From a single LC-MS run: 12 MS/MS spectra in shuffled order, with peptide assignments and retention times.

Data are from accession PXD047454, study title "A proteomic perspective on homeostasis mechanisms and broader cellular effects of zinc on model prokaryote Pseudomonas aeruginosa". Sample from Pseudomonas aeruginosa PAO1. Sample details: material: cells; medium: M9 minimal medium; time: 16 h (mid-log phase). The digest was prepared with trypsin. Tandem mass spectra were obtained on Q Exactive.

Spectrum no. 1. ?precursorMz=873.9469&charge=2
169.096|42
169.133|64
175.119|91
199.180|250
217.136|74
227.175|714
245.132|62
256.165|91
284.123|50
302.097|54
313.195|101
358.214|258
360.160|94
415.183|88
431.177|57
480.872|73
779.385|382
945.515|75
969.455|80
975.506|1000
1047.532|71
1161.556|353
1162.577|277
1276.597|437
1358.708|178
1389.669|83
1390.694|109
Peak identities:
175.119 y_1
199.180 a_2
217.136 int LM-28
227.175 b_2
245.132 int LM
284.123 int GEP
302.097 int DGE
358.214 b_3
360.160 int MID
415.183 int IDGE
779.385 y_6
975.506 y_8
1161.556 y_10
1276.597 y_11
1389.669 y_12
Match: ILMIDGEPVPYC[Carbamidomethyl]LAR (firm)
Elution time: 155.1 minutes

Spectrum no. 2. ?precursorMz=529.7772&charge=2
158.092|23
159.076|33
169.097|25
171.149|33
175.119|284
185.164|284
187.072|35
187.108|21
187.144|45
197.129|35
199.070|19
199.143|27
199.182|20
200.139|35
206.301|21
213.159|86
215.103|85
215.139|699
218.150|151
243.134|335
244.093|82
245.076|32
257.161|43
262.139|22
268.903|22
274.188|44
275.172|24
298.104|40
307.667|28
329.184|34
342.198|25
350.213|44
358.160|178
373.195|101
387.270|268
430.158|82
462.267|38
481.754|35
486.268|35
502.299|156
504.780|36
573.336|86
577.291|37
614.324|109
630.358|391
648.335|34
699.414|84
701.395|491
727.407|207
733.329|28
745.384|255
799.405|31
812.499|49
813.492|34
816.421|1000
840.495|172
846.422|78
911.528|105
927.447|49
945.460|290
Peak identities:
158.092 y_1-17
159.076 int DA-28
175.119 y_1
185.164 int IV-28
187.072 int DA
213.159 int IV
215.139 a_2
243.134 b_2
244.093 int DAG
245.076 int ED
257.161 y_2-17
274.188 y_2
342.198 y_7-18^2+
358.160 b_3
387.270 y_3
502.299 y_4
573.336 y_5
630.358 y_6
701.395 y_7
816.421 y_8
927.447 y_9-18
945.460 y_9
Match: LEDAGADIVR (firm)
Apparently also in the isolation window: TIRDQLLAK/2 at m/z 529.32, with y_2 218.150, b_4 486.268, b_5 614.324, b_6 727.407, b_7 840.495, b_8 911.528
Elution time: 63.9 minutes

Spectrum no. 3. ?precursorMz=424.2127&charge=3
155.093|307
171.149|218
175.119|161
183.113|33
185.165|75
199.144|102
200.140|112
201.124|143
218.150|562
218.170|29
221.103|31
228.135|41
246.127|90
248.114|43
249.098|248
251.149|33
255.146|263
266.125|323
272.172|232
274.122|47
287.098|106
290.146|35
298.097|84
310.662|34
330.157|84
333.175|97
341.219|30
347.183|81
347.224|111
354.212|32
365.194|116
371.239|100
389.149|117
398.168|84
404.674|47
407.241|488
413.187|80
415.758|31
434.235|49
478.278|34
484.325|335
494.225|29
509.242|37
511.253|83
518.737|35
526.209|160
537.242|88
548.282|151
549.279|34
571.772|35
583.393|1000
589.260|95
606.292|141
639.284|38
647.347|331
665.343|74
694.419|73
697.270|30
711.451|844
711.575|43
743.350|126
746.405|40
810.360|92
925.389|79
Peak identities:
200.140 y_2-18
201.124 y_2-17
218.150 y_2
333.175 y_3
398.168 b_4-17
404.674 b_7-17^2+
413.187 b_7^2+
511.253 b_5-17
571.772 y_10^2+
589.260 y_5-17
606.292 y_5
665.343 b_6
743.350 y_6
Match: KDGNLHC[Carbamidomethyl]LDAK (firm)
Apparently also in the isolation window: HQVIVPR/2 at m/z 424.76, with y_1 175.119, b_2 266.125, y_2 272.172, b_3 365.194, y_3 371.239, b_4 478.278, y_4 484.325, y_5 583.393, y_6 711.451
Elution time: 27.2 minutes

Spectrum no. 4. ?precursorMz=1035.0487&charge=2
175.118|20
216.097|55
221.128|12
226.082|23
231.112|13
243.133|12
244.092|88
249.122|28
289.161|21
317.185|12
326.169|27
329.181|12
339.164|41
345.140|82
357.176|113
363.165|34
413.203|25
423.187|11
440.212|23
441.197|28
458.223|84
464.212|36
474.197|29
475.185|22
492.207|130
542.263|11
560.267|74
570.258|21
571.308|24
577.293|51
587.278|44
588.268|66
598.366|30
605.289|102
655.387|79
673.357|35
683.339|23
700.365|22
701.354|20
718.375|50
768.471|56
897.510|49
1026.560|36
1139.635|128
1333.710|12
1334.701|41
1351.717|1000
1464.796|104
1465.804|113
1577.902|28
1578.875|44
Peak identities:
175.118 y_1
216.097 int TN
221.128 a_2
226.082 int NE-18
231.112 b_2-18
243.133 int EL
244.092 int NE
249.122 b_2
289.161 y_2
326.169 int IPD
339.164 int NEL-18
345.140 int TNE
357.176 int NEL
363.165 b_3
458.223 int TNEL
464.212 a_4
474.197 b_4-18
475.185 b_4-17
492.207 b_4
577.293 a_5
587.278 b_5-18
588.268 b_5-17
598.366 y_5
605.289 b_5
655.387 y_6
700.365 b_6-18
701.354 b_6-17
718.375 b_6
768.471 y_7
897.510 y_8
1026.560 y_9
1139.635 y_10
1333.710 y_12-18
1334.701 y_12-17
1351.717 y_12
1464.796 y_13
1465.804 y_13 isotope
Match: FTNELIPDLEELGPLVNR (firm)
Elution time: 193.4 minutes

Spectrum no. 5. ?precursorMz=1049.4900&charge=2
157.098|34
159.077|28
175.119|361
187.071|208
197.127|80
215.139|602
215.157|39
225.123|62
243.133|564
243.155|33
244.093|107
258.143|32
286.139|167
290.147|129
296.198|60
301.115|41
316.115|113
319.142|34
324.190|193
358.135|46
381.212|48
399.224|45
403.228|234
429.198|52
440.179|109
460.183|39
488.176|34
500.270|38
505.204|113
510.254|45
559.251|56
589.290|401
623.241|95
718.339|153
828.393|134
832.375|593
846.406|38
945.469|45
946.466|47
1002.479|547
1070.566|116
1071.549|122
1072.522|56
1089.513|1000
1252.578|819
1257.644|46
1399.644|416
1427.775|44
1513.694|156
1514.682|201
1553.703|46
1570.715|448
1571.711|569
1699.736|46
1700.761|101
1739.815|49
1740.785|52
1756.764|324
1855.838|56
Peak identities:
157.098 int VG
159.077 int GE-28
175.119 y_1
187.071 int GE
215.139 a_2
225.123 b_2-18
243.133 b_2
244.093 int NE
258.143 int SGI
286.139 int VGE
290.147 y_2
301.115 int EGN
316.115 int EGE
319.142 int GNF
324.190 b_3-18
358.135 int GEGN
381.212 b_4-18
399.224 b_4
403.228 y_3
429.198 int EGEL
510.254 b_5-18
589.290 y_5
718.339 y_6
828.393 b_8-18
832.375 y_7
846.406 b_8
945.469 y_8
946.466 y_8 isotope
1002.479 y_9
1089.513 y_10
1252.578 y_11
1399.644 y_12
1513.694 y_13
1553.703 y_14-17
1570.715 y_14
1571.711 y_14 isotope
1699.736 y_15
1756.764 y_16
1855.838 y_17
Match: ELVGEGNFYSGINEGELDR (firm)
Elution time: 139.0 minutes

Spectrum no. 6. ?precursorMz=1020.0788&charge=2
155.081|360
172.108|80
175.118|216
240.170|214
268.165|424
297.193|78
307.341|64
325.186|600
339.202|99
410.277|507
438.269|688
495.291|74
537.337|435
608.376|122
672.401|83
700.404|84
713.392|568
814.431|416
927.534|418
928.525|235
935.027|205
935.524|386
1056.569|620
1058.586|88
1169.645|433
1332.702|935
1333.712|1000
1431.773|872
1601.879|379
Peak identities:
155.081 int PG
175.118 y_1
240.170 a_3
268.165 b_3
297.193 a_4
325.186 b_4
339.202 int PAVA
410.277 a_5
438.269 b_5
495.291 b_6
537.337 int PGLGIV
608.376 b_7
713.392 y_7
814.431 y_8
927.534 y_9
935.027 y_18^2+
935.524 y_18^2+ isotope
1056.569 y_10
1169.645 y_11
1332.702 y_12
1333.712 y_12 isotope
1431.773 y_13
1601.879 y_15
Match: AVPGLGIVYLELTPAVAAER (firm)
Elution time: 191.0 minutes

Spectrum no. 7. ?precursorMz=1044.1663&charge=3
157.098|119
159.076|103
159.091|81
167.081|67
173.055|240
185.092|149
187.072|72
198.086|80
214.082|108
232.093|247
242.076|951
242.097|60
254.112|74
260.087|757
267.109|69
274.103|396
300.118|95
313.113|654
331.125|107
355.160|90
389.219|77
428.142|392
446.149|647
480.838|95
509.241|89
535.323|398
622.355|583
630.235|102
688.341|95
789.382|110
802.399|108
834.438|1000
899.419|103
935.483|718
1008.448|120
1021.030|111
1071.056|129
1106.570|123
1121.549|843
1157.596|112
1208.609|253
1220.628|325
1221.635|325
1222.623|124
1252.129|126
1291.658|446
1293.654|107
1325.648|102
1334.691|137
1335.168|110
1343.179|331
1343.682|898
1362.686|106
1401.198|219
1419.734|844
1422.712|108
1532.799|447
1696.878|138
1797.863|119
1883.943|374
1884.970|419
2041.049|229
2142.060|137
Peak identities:
157.098 int GV
159.076 int SA
159.091 imm. W
167.081 int PS-18
173.055 b_2
185.092 int PS
187.072 int AD
232.093 a_3
242.076 b_3-18
260.087 b_3
274.103 int SAD
300.118 int DPS
313.113 b_4-18
331.125 b_4
389.219 int PYK
428.142 b_5-18
446.149 b_5
535.323 y_4
622.355 y_5
630.235 b_7
834.438 y_7
935.483 y_8
1071.056 y_20^2+
1106.570 y_21^2+
1121.549 y_9
1220.628 y_10
1221.635 y_10 isotope
1291.658 y_11
1343.179 y_26^2+
1343.682 y_26^2+ isotope
1362.686 y_12
1419.734 y_13
1532.799 y_14
1883.943 y_17
Match: DGSADPSSTTATGVSTYLGAAVWTPDSPYKK (firm)
Elution time: 154.2 minutes

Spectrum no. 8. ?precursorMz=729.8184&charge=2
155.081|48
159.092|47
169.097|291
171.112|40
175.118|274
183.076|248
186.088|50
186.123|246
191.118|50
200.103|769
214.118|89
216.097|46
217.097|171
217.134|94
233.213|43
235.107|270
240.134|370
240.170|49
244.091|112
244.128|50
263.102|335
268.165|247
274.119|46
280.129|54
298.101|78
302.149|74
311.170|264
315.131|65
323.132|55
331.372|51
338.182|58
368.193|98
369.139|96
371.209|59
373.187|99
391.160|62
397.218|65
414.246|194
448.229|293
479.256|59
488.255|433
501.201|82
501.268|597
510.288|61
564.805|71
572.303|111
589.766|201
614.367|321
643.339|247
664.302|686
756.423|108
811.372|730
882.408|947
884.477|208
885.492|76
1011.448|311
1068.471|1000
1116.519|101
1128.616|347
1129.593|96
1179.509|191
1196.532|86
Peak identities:
159.092 imm. W
175.118 y_1
186.088 int QG
216.097 int DQ-28
235.107 a_2
244.091 int DQ
263.102 b_2
274.119 int SW
315.131 int QGE
391.160 b_3
448.229 y_3
589.766 y_10-18^2+
664.302 y_5
811.372 y_6
882.408 y_7
1011.448 y_8
1068.471 y_9
1179.509 y_10-17
1196.532 y_10
Match: FDQGEAFSESWR (firm)
Elution time: 117.4 minutes

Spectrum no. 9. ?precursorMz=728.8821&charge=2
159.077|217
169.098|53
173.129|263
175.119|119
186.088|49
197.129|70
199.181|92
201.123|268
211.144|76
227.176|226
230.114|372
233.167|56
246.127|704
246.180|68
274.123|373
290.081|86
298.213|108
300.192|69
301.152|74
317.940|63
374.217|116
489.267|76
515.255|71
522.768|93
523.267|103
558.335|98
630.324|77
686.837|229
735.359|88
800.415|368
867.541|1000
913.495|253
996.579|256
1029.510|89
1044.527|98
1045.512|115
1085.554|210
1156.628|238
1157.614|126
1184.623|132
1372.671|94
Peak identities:
159.077 b_2
175.119 y_1
230.114 b_3
301.152 b_4
374.217 y_4
558.335 y_6
867.541 y_9
996.579 y_10
1156.628 y_11
Match: SAAAC[Carbamidomethyl]EPLVALGAAR (firm)
Apparently also in the isolation window: C[Carbamidomethyl]LVGDLPVDGGEVK/2 at m/z 729.37, with y_2 246.180, b_2 274.123, y_5 489.267, y_8 800.415, y_9 913.495, y_11 1085.554, y_12 1184.623
Elution time: 116.1 minutes

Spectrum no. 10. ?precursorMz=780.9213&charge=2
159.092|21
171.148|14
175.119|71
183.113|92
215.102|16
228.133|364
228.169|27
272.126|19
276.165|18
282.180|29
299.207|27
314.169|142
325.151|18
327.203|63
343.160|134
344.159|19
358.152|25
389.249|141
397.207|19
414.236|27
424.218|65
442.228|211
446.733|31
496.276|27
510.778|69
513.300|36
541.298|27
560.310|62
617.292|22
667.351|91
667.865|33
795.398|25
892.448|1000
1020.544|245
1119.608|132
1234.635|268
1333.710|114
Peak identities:
175.119 y_1
215.102 int VD
228.133 b_3
228.169 int VK
276.165 y_2
299.207 a_4
314.169 int VVD
327.203 b_4
389.249 y_3
414.236 a_5
424.218 b_5-18
442.228 b_5
446.733 y_7^2+
510.778 y_8^2+
513.300 a_6
541.298 b_6
560.310 y_9^2+
617.292 int PQYDI
795.398 y_6
892.448 y_7
1020.544 y_8
1119.608 y_9
1234.635 y_10
1333.710 y_11
Match: GAVVDVKPQYDITR (firm)
Elution time: 84.7 minutes

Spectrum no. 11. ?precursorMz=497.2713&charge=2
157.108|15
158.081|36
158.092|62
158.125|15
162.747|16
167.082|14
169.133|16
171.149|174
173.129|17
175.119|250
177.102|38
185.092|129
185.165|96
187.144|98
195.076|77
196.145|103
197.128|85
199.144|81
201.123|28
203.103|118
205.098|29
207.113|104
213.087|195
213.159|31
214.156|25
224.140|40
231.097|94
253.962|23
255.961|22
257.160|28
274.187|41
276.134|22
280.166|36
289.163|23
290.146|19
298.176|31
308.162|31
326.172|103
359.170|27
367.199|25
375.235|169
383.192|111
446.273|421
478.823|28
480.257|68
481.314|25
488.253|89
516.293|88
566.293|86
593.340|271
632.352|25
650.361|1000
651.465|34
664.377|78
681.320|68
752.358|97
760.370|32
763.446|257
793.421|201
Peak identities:
157.108 y_1-18
158.092 y_1-17
173.129 int TV-28
175.119 y_1
177.102 int GF-28
201.123 int TV
203.103 a_2
205.098 int GF
213.087 b_2-18
231.097 b_2
257.160 y_2-17
274.187 y_2
276.134 int GFA
326.172 b_3-18
375.235 y_3
383.192 b_4-18
446.273 y_4
593.340 y_5
632.352 y_6-18
650.361 y_6
763.446 y_7
Match: ETIGFATVR (firm)
Elution time: 92.6 minutes

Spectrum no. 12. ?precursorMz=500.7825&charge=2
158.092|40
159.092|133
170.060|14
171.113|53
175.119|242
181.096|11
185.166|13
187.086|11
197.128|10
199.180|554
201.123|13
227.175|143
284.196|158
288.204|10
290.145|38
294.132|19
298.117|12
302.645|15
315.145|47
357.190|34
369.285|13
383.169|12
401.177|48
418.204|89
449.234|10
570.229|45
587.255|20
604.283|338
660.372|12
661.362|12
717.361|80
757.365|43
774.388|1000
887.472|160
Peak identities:
158.092 y_1-17
159.092 imm. W
171.113 int LG
175.119 y_1
199.180 a_2
227.175 b_2
284.196 b_3
290.145 y_2
294.132 y_4-17^2+
302.645 y_4^2+
315.145 int WQ
357.190 int GLW
401.177 y_3-17
418.204 y_3
587.255 y_4-17
604.283 y_4
717.361 y_5
757.365 y_6-17
774.388 y_6
887.472 y_7
Match: LLGLWQDR (firm)
Elution time: 133.8 minutes